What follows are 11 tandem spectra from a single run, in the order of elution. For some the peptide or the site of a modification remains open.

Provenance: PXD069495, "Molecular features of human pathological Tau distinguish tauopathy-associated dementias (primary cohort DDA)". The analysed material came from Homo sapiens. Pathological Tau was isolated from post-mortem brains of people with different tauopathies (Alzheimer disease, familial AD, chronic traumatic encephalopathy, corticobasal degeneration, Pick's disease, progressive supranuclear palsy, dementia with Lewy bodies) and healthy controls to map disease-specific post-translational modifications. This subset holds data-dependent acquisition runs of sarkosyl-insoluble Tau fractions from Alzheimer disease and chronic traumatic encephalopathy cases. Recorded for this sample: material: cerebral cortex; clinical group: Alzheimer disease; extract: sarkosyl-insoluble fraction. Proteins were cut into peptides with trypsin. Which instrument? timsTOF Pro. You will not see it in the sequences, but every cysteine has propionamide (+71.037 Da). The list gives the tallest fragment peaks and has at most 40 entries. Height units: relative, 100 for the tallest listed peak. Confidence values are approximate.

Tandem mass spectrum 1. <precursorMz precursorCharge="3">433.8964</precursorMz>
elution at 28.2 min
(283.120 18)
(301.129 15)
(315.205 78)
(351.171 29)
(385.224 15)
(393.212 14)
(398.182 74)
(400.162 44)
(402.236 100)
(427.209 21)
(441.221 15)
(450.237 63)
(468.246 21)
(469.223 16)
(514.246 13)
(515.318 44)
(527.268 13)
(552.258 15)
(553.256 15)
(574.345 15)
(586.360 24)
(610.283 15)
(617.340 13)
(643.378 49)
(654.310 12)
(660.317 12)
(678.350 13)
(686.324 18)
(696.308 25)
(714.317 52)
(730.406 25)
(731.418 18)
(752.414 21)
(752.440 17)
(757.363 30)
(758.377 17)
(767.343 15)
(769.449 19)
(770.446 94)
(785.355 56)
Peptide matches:
* PYHATSGALSPAK: secure, 99%
Backbone bonds with an ion: 8 of 12
Order taken from the database: P1-H3, P11-K13
Labelled peaks:
- YH internal, 301.129
- y3, 315.205
- b3, 398.182
- y4, 402.236
- b4, 469.223
- y5, 515.318
- b5-H2O, 552.258
- y6, 586.360
- y7, 643.378
- a7, 686.324
- b7-H2O, 696.308
- b7, 714.317
- y8, 730.406
- a8, 757.363
- b8-H2O, 767.343
- b8, 785.355

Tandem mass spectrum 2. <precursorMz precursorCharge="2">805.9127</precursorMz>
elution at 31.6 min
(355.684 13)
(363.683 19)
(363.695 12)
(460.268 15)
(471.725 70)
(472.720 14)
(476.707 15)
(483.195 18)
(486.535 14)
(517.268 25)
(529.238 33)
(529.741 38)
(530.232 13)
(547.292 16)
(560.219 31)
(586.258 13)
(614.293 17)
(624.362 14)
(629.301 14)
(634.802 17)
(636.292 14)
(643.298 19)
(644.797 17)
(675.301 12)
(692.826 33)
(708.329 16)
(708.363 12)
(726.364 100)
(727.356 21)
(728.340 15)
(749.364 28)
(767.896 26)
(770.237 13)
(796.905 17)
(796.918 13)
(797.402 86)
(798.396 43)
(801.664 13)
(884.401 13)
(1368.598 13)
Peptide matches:
* ILVLDDTN(deam)HERER: secure, 99%
Backbone bonds with an ion: 7 of 12
Order taken from the database: L4-D5, T7-N8, H9-E10, R11-R13
Labelled peaks:
- y3, 460.268
- y7++, 471.725
- y8++, 529.238
- y8++ isotope, 529.741
- y10++, 643.298
- y11++, 692.826
- y5-H2O, 708.363
- y5, 726.364
- y12++, 749.364
- precursor-H2O++, 796.905
- precursor-NH3++, 797.402

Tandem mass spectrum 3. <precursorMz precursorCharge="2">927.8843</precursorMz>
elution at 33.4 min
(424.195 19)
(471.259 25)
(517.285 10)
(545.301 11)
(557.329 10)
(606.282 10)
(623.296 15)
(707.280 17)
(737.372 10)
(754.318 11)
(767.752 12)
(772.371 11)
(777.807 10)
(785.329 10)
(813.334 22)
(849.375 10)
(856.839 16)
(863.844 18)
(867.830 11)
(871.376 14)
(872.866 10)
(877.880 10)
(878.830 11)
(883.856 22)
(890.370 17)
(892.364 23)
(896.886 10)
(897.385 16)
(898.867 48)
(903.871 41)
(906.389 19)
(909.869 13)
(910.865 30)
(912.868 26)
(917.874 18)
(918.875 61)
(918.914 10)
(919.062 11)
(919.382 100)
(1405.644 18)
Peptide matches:
* QASHAQLGDAYDQEIR, carrying an iron(III) ion in place of three protons (+52.911 Da) at an undetermined site: outside chance, 35%
Labelled peaks:
- b4, 424.195
- y4, 545.301
- b6, 623.296
- y12-H2O++, 707.280
- y15++, 863.844
- precursor-H2O++, 918.875
- precursor-NH3++, 919.382

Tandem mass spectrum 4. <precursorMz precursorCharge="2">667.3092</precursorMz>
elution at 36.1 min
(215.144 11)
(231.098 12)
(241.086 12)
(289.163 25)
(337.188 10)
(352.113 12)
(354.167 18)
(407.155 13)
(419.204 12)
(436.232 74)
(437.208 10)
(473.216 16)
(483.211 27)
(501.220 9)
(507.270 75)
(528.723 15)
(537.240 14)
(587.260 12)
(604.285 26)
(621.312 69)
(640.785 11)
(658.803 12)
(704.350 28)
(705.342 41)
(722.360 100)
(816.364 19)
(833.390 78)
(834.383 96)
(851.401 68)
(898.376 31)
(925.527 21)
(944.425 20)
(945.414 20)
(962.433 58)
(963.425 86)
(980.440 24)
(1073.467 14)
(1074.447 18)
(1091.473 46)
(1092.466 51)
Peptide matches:
* ELEEE(-h2o)TNAFNR: favoured, 75%
* ELEEET(-h2o)NAFNR: outside chance, 10%
* ELEE(-h2o)ETNAFNR: outside chance, 5%
Positional isomers that this scan does not fully resolve.
Labelled peaks (first sequence):
- y2, 289.163
- b3-H2O, 354.167
- y3-NH3, 419.204
- y3, 436.232
- b4-H2O, 483.211
- b4, 501.220
- y4, 507.270
- y9-H2O++, 537.240
- y5-NH3, 604.285
- y5, 621.312
- y6-H2O, 704.350
- y6, 722.360
- y7-NH3, 816.364
- y7, 833.390
- b8, 898.376
- y8-H2O, 944.425
- y8-NH3, 945.414
- y8, 962.433
- y9-H2O, 1073.467
- y9-NH3, 1074.447
- y9, 1091.473

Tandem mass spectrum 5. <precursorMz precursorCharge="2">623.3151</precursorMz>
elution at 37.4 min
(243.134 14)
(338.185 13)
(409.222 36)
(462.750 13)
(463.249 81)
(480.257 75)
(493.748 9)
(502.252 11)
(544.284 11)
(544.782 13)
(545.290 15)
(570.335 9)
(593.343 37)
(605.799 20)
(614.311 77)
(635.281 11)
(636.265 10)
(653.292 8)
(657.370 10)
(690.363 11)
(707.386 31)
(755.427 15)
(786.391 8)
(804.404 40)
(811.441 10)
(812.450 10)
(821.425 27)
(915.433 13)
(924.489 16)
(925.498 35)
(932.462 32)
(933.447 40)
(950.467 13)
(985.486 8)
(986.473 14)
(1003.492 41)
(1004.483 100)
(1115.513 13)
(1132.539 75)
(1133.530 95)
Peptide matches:
* LEAE(-h2o)NNLAAYR: probable, 85%
Backbone bonds with an ion: 9 of 10
Order taken from the database: Y10-R11
Labelled peaks:
- b2, 243.134
- y2, 338.185
- y3, 409.222
- y4, 480.257
- y9-NH3++, 493.748
- y9++, 502.252
- y5, 593.343
- precursor-H2O++, 614.311
- b6-H2O, 635.281
- b6-NH3, 636.265
- b6, 653.292
- y6-NH3, 690.363
- y6, 707.386
- y7-NH3, 804.404
- y7, 821.425
- y8-NH3, 915.433
- y8, 932.462
- y9-H2O, 985.486
- y9-NH3, 986.473
- y9, 1003.492
- y10-NH3, 1115.513
- y10, 1132.539

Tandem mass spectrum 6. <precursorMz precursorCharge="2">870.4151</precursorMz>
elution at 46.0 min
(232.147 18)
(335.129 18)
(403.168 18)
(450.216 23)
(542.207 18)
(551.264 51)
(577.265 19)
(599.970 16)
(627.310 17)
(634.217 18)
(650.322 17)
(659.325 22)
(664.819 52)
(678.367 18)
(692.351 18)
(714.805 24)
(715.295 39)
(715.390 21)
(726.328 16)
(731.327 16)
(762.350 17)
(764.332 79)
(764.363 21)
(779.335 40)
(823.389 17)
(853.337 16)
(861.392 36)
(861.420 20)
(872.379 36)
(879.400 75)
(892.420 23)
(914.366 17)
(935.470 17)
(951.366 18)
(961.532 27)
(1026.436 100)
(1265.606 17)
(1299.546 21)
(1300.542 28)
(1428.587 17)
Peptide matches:
* LVVECVM(ox)N(deam)NVTCTR: probable, 85%
* LVVECVM(ox)NN(deam)VTCTR: outside chance, 15%
Positional isomers that this scan does not fully resolve.
Backbone bonds with an ion: 9 of 13
Order taken from the database: L1-V2, C5-V6, C12-R14
Labelled peaks (first sequence):
- y3, 450.216
- y4, 551.264
- y5, 650.322
- y11++, 714.805
- y12++, 764.332
- y6, 764.363
- precursor-H2O++, 861.392
- b7, 861.420
- y7, 879.400
- y8, 1026.436
- y10, 1299.546
- y10 isotope, 1300.542
- y11, 1428.587

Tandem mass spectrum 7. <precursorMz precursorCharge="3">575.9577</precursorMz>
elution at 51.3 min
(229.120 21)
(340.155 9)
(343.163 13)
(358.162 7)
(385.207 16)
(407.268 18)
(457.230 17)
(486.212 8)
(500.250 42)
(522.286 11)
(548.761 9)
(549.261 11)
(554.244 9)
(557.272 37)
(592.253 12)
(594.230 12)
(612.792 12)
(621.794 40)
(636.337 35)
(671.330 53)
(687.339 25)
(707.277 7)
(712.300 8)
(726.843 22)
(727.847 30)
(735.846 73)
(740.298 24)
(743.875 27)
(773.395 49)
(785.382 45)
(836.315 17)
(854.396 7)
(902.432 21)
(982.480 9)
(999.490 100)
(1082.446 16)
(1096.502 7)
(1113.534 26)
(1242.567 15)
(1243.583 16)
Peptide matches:
* GVVEVENPEHNDFLK: secure, 99%
Backbone bonds with an ion: 11 of 14
Order taken from the database: G1-V2, F13-K15
Labelled peaks:
- VE internal, 229.120
- VEN internal, 343.163
- EVE internal, 358.162
- b4, 385.207
- y3, 407.268
- VEVE internal, 457.230
- y8++, 500.250
- y4, 522.286
- y9-NH3++, 548.761
- y9-NH3++ isotope, 549.261
- y9++, 557.272
- y10-H2O++, 612.792
- y10++, 621.794
- y5, 636.337
- y11++, 671.330
- y12-H2O++, 726.843
- y12++, 735.846
- PEHNDF internal, 740.298
- y6, 773.395
- y13++, 785.382
- y7, 902.432
- y8-NH3, 982.480
- y8, 999.490
- y9-NH3, 1096.502
- y9, 1113.534
- y10, 1242.567

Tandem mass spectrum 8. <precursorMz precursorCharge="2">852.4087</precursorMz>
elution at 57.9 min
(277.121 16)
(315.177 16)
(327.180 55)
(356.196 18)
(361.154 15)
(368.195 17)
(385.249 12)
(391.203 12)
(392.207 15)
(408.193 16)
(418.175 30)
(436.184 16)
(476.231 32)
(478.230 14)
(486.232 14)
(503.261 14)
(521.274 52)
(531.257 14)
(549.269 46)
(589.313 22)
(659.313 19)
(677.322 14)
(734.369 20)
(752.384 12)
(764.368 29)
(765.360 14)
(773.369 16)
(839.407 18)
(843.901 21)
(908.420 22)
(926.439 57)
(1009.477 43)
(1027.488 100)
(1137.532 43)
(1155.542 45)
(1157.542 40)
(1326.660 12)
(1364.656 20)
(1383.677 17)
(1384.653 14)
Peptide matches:
* SAYGGLQTSSYLMST(-h2o)R: uncertain, 50%
* SAYGGLQTSSYLMS(-h2o)TR: uncertain, 40%
Positional isomers that this scan does not fully resolve.
Labelled peaks (first sequence):
- y3-H2O, 327.180
- b4-H2O, 361.154
- YLM internal, 408.193
- b5-H2O, 418.175
- b5, 436.184
- y4, 476.231
- a6, 521.274
- b6-H2O, 531.257
- b6, 549.269
- y5, 589.313
- b7-H2O, 659.313
- b7, 677.322
- y6-H2O, 734.369
- y6, 752.384
- y14-H2O++, 764.368
- y14++, 773.369
- y7, 839.407
- precursor-NH3++, 843.901
- y8-H2O, 908.420
- y8, 926.439
- y9-H2O, 1009.477
- y9, 1027.488
- y10-H2O, 1137.532
- y10, 1155.542
- y13-H2O, 1364.656

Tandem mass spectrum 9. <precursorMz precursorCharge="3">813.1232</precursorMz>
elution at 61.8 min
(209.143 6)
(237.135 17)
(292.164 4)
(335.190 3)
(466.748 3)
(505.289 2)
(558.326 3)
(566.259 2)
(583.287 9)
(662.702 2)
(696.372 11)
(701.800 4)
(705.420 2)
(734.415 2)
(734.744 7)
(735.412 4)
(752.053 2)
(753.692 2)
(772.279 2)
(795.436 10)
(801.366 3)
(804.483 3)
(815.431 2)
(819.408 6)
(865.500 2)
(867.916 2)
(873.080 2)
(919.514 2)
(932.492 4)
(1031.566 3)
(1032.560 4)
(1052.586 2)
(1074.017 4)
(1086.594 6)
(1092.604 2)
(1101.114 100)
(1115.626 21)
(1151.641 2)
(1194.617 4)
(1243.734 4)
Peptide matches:
* HVPGGGSVQIVYKPVDLSK(ac)VTSK: outside chance, 35%
Labelled peaks:
- a2, 209.143
- b2, 237.135
- YK internal, 292.164
- y3, 335.190
- b10++, 466.748
- y10++, 558.326
- y21+++, 734.415
- y7, 804.483
- b9, 819.408
- y15-NH3++, 865.500
- y8, 919.514
- b10, 932.492
- b11, 1031.566
- b11 isotope, 1032.560
- y20++, 1052.586
- y21-NH3++, 1092.604
- y21++, 1101.114
- y10, 1115.626
- b12, 1194.617
- y11, 1243.734

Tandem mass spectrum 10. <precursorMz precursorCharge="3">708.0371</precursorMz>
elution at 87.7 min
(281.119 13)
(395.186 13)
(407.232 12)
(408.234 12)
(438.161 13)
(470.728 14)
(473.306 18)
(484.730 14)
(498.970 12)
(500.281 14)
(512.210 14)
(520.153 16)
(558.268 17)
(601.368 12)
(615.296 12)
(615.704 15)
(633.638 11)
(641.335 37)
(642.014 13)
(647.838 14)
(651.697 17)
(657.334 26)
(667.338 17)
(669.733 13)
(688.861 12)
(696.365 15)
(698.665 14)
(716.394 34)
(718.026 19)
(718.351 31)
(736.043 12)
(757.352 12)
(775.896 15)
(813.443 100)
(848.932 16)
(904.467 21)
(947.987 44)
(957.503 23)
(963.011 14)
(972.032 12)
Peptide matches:
* NLSLSGHVGFDS(-h2o)LPDQLVNK: outside chance, 15%
* NLSLSGHVGFD(-h2o)SLPDQLVNK: outside chance, 15%
* NLSLS(-h2o)GHVGFDSLPDQLVNK: outside chance, 5%
Positional isomers that this scan does not fully resolve.
Labelled peaks (first sequence):
- y7++, 407.232
- y4, 473.306
- y5, 601.368
- PDQLVN internal, 667.338
- y6, 716.394
- y14++, 775.896
- y7, 813.443
- y17++, 904.467
- y18++, 947.987

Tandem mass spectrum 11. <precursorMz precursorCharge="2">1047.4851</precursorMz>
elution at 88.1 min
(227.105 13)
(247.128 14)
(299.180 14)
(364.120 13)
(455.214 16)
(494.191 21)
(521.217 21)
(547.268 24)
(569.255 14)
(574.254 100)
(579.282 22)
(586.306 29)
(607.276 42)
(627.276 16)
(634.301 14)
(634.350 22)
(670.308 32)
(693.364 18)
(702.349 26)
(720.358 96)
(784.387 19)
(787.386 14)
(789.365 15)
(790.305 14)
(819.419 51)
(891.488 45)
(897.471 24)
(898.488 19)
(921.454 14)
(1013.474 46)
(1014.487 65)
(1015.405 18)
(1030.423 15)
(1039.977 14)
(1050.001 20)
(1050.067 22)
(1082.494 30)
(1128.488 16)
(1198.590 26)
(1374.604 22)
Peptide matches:
* YSDQLIVDM(ox)PTDNPELDL: probable, 90%
Backbone bonds with an ion: 7 of 17
Order taken from the database: Y1-Q4, D8-M9, P10-N13, P14-L16, D17-L18
Labelled peaks:
- y2, 247.128
- PELD internal, 455.214
- b4, 494.191
- y5, 586.306
- b5, 607.276
- b6-H2O, 702.349
- b6, 720.358
- b7, 819.419
- y9, 1013.474
- y12, 1374.604